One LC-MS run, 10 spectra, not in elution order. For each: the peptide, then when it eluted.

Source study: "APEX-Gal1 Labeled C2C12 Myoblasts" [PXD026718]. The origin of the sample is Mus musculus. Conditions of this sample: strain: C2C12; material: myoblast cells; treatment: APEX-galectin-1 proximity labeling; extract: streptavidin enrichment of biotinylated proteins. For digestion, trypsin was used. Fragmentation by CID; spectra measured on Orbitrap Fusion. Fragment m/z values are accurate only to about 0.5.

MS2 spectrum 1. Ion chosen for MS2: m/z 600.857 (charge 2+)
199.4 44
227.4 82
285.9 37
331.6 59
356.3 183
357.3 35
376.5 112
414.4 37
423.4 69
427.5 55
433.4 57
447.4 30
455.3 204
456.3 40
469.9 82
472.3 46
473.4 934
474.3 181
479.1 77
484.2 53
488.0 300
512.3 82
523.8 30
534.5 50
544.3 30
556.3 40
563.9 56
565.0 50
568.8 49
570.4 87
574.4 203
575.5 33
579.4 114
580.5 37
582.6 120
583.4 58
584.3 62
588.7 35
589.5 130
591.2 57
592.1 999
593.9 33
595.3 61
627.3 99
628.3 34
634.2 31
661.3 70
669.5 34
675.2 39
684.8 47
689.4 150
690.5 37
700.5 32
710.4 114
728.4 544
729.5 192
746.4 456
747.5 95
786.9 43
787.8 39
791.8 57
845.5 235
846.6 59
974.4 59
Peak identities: y1 at 376.5, y2 at 473.4, y3 at 574.4, y4 at 689.4, y5 at 746.4, y6 at 845.5, y7^2 at 488.0, y8^2 at 544.3, b2 at 227.4, b3 at 356.3, b5 at 512.3, b6 at 627.3, b7 at 728.4, y3-H2O at 556.3, b7-H2O at 710.4, b4 or y2-H2O at 455.3, p-H2O^2 at 592.1, b3 13C at 357.3, y2 13C at 474.3, y3 13C at 575.5, b6 13C at 628.3, y4 13C at 690.5, b7 13C at 729.5, y5 13C at 747.5, y6 13C at 846.6
Rank 1: IIEVGDTPK[TMT6plex] (firm, 99%)
RT: 82.2 min

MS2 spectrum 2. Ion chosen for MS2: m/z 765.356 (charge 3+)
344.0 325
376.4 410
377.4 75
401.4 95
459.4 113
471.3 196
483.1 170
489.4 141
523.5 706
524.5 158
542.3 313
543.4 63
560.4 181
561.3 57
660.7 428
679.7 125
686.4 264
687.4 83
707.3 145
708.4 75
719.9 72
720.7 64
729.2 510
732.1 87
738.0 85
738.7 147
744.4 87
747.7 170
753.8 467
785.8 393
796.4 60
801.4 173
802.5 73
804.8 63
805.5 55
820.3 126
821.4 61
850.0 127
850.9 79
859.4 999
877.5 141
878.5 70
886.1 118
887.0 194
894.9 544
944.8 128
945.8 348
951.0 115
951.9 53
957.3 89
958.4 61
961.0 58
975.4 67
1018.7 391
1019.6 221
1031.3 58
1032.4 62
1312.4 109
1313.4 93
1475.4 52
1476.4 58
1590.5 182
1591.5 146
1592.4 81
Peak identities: y1 at 376.4, y2 at 523.5, y3 at 686.4, y3^2 at 344.0, y4 at 801.4, y4^2 at 401.4, y5^2 at 483.1, y8^2 at 660.7, y9^2 at 729.2, y10^2 at 785.8, y11^2 at 859.4, y12^2 at 894.9, y13^2 at 944.8, y14^2 at 1018.7, y14^3 at 679.7, b8 at 975.4, b12^2 at 747.7, b13^2 at 804.8, y9-H2O^2 at 719.9, y11-H2O^2 at 850.0, b4-H2O at 489.4, b5-H2O at 560.4, b6-H2O at 707.3, b7-H2O at 820.3, b14-H2O^2 at 877.5, b15-H2O^2 at 951.0, y1 13C at 377.4, y2 13C at 524.5, b5-H2O 13C at 561.3, y3 13C at 687.4, b6-H2O 13C at 708.4, y4 13C at 802.5, b7-H2O 13C at 821.4
Rank 1: EEFTAFLHPEEYDYM[Oxidation]K[TMT6plex] (firm, 99%)
RT: 131.9 min

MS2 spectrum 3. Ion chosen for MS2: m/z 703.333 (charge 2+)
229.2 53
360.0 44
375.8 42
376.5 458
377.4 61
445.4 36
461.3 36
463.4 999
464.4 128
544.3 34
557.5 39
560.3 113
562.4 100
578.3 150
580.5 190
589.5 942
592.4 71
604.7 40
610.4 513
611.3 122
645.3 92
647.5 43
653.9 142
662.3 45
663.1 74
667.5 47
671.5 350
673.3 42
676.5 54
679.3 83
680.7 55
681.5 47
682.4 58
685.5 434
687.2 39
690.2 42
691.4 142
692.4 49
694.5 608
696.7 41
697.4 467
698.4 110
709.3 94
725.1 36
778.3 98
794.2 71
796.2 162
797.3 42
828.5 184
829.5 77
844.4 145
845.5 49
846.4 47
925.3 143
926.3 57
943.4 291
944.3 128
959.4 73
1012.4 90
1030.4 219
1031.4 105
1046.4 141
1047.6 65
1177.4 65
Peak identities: y2 at 463.4, y3 at 610.4, y4 at 697.4, y5 at 844.4, y6 at 959.4, y7 at 1046.4, y8^2 at 589.5, y9^2 at 653.9, b2 at 229.2, b3 at 360.0, b6 at 709.3, b7 at 796.2, b8 at 943.4, b9 at 1030.4, y2-H2O at 445.4, y3-H2O at 592.4, y8-H2O^2 at 580.5, b5-H2O at 544.3, b7-H2O at 778.3, b8-H2O at 925.3, b9-H2O at 1012.4, p-H2O^2 at 694.5, y2 13C at 464.4, y3 13C at 611.3, y4 13C at 698.4, b7 13C at 797.3, y5 13C at 845.5, b8 13C at 944.3, b9 13C at 1031.4
Rank 1: VEMSDM[Oxidation]SFSK[TMT6plex] (firm, 99%)
RT: 83.9 min

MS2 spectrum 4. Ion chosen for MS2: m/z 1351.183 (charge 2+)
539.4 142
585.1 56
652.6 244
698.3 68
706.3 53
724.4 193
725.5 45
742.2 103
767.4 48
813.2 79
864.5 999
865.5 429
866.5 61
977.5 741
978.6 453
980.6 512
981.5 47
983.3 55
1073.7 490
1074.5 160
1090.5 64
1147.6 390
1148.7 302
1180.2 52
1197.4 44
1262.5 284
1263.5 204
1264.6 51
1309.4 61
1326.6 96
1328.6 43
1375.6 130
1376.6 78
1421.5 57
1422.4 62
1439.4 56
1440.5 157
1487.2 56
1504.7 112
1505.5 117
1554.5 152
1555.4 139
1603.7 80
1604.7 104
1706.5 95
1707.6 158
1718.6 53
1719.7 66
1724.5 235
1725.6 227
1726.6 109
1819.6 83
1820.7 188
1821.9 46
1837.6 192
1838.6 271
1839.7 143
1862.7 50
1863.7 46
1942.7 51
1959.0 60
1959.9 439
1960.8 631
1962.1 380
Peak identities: y2 at 539.4, y4 at 767.4, y5 at 864.5, y6 at 977.5, y7 at 1090.5, y8 at 1147.6, y9 at 1262.5, y10 at 1375.6, y11 at 1504.7, y12 at 1603.7, y13 at 1718.6, y15 at 1862.7, y16 at 1959.9, y16^2 at 980.6, y17^2 at 1073.7, b6 at 742.2, b9 at 983.3, b11 at 1197.4, b12 at 1326.6, b13 at 1439.4, b14 at 1554.5, b16 at 1724.5, b17 at 1837.6, b6-H2O at 724.4, b12-NH3 at 1309.4, b13-H2O at 1421.5, b16-H2O at 1706.5, b17-H2O at 1819.6, b6-H2O 13C at 725.5, y5 13C at 865.5, y6 13C at 978.6, y8 13C at 1148.7, y9 13C at 1263.5, y10 13C at 1376.6, y11 13C at 1505.5, b14 13C at 1555.4, y13 13C at 1719.7, b16 13C at 1725.6, b17 13C at 1838.6, y15 13C at 1863.7, y16 13C at 1960.8
Rank 1: SGTYFWPGSDVEIDGILPDIYK[TMT6plex] (firm, 99%)
RT: 188.4 min

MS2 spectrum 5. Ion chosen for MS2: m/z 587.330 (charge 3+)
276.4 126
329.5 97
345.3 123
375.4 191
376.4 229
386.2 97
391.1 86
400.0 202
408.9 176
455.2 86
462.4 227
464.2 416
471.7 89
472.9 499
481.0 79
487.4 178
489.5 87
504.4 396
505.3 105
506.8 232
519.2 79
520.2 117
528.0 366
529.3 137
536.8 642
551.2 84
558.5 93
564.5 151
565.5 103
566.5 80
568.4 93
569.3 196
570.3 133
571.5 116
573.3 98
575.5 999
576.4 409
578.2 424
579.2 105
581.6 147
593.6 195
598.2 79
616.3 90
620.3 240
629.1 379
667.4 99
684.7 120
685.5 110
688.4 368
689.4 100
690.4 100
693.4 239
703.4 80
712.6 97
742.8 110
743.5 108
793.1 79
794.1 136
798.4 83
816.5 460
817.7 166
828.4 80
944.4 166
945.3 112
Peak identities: y3 at 375.4, y4 at 504.4, y5 at 575.5, y6 at 688.4, y9^2 at 529.3, b2 at 487.4, b3 at 616.3, b4 at 703.4, b7^2 at 536.8, b8^2 at 593.6, b9^2 at 629.1, b10^2 at 693.4, b3-H2O at 598.2, b7-H2O^2 at 528.0, y7^2 or b5^2 at 408.9, y8^2 or b6^2 at 472.9, y7 or b5 at 816.5, y8 or b6 at 944.4, p-H2O^3 at 581.6, y4 13C at 505.3, y5 13C at 576.4, y6 13C at 689.4
Rank 1: EK[TMT6plex]ESLQQLAEVTR (firm, 99%)
RT: 93.7 min

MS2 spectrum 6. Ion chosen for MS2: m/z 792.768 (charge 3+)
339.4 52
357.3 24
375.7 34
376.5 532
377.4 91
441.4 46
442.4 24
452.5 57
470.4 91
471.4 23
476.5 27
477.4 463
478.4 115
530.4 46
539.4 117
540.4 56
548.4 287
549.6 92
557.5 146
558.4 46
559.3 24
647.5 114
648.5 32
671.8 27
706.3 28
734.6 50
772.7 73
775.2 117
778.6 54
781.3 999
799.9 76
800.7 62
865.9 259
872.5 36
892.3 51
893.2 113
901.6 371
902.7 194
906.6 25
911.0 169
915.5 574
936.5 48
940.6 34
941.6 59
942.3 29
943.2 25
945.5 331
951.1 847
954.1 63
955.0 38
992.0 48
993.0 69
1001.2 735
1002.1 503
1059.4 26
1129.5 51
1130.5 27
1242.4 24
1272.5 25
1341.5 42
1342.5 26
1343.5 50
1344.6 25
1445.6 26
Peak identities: y1 at 376.5, y2 at 477.4, y3 at 548.4, y4 at 647.5, y5 at 778.6, y17^2 at 954.1, b3 at 357.3, b4 at 470.4, b5 at 557.5, b16^2 at 799.9, b17^2 at 865.9, b20^2 at 1001.2, y3-H2O at 530.4, y16-H2O^2 at 901.6, b5-H2O at 539.4, b19-H2O^2 at 941.6, y1 13C at 377.4, b4 13C at 471.4, y2 13C at 478.4, y3 13C at 549.6, b5 13C at 558.4, y4 13C at 648.5
Rank 1: EINLSPDSSSVIVSGLMVATK[TMT6plex] (firm, 99%)
RT: 166.9 min

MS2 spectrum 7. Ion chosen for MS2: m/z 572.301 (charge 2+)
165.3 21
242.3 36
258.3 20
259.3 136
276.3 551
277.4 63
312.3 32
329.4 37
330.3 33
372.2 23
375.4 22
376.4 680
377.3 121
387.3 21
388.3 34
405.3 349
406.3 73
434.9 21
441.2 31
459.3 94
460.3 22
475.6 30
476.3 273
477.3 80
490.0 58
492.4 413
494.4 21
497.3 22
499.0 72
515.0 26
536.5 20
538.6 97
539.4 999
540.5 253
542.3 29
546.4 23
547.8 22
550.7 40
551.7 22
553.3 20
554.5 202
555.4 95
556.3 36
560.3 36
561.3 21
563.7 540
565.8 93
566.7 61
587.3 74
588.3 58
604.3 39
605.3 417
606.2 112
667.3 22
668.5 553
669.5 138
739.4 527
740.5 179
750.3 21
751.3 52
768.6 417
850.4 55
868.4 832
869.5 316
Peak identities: y1 at 376.4, y2 at 539.4, y3 at 668.5, y4 at 739.4, y5 at 868.4, b2 at 276.3, b3 at 405.3, b4 at 476.3, b5 at 605.3, b6 at 768.6, b2-H2O at 258.3, b2-NH3 at 259.3, b3-H2O at 387.3, b3-NH3 at 388.3, b4-NH3 at 459.3, b5-H2O at 587.3, b6-NH3 at 751.3, p-H2O^2 at 563.7, b3 13C at 406.3, b4-NH3 13C at 460.3, b4 13C at 477.3, y2 13C at 540.5, b5 13C at 606.2, y3 13C at 669.5, y4 13C at 740.5, y5 13C at 869.5
Rank 1: FQEAEYK[TMT6plex] (good, 90%)
RT: 66.4 min

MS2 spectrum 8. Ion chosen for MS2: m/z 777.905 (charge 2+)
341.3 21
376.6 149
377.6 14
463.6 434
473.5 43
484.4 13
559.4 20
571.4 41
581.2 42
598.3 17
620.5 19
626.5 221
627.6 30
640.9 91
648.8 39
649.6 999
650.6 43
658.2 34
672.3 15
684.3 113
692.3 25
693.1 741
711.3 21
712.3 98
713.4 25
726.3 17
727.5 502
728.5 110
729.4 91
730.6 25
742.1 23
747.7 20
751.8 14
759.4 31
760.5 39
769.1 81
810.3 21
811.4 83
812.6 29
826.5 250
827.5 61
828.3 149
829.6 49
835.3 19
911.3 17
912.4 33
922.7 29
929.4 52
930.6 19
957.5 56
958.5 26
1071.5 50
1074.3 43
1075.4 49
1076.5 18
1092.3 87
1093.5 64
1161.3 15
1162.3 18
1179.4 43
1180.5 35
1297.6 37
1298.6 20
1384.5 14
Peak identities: y2 at 463.6, y3 at 626.5, y4 at 727.5, y5 at 826.5, y6 at 957.5, y7 at 1071.5, y9 at 1297.6, y9^2 at 649.6, y10^2 at 693.1, b6 at 598.3, b8 at 828.3, b9 at 929.4, b10 at 1092.3, b11 at 1179.4, b6-NH3 at 581.2, b7-H2O at 711.3, b7-NH3 at 712.3, b8-H2O at 810.3, b8-NH3 at 811.4, b9-NH3 at 912.4, b10-NH3 at 1075.4, y10-H2O^2 or y10-NH3^2 at 684.3, p-H2O^2 at 769.1, y3 13C at 627.6, b7-NH3 13C at 713.4, y4 13C at 728.5, y5 13C at 827.5, b9 13C at 930.6, y6 13C at 958.5, b10-NH3 13C at 1076.5, b10 13C at 1093.5, b11 13C at 1180.5, y9 13C at 1298.6
Rank 1: AVSPENMVTYSK[TMT6plex] (firm, 99%)
RT: 97.0 min

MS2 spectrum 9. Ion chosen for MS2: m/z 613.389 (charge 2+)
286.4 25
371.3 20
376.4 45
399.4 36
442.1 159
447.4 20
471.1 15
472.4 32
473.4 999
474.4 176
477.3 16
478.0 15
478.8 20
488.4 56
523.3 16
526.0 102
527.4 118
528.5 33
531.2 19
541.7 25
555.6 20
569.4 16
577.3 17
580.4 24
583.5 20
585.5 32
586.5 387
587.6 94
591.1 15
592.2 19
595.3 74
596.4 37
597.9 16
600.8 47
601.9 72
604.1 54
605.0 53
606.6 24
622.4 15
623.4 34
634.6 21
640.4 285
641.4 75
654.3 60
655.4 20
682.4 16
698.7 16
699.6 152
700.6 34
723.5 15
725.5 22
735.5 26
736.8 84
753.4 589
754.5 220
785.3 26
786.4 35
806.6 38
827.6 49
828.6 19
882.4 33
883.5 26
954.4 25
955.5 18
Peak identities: y1 at 376.4, y2 at 473.4, y3 at 586.5, y4 at 699.6, y5 at 827.6, b3 at 286.4, b4 at 399.4, b5 at 527.4, b6 at 640.4, b7 at 753.4, b6-NH3 at 623.4, b7-H2O at 735.5, a4 at 371.3, y2 13C at 474.4, y3 13C at 587.6, b6 13C at 641.4, y4 13C at 700.6, b7 13C at 754.5, y5 13C at 828.6
Rank 1: AVDLQILPK[TMT6plex] (firm, 99%)
RT: 121.7 min

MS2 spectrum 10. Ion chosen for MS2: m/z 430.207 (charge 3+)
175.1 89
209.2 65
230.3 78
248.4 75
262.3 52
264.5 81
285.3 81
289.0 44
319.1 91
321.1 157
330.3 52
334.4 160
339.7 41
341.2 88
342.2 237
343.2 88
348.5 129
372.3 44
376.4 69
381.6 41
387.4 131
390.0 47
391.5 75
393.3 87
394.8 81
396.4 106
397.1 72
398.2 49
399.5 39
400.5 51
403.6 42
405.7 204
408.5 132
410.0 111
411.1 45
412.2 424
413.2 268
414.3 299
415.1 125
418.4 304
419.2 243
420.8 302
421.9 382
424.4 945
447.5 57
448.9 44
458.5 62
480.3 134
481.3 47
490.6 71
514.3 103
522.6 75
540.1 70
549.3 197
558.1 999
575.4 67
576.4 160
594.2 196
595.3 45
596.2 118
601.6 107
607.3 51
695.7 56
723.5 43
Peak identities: y3 at 393.3, y4 at 480.3, y5 at 594.2, y11^2 at 601.6, b8^2 at 405.7, b10^2 at 514.3, b8-H2O^2 at 396.4, y1 or b2 at 175.1, b7^2 or y9^3 at 348.5, y10^2 or b11^2 at 558.1, p-H2O^3 at 424.4, y4 13C at 481.3, y5 13C at 595.3
Rank 1: SSAQHALNSMSR (firm, 99%)
RT: 36.4 min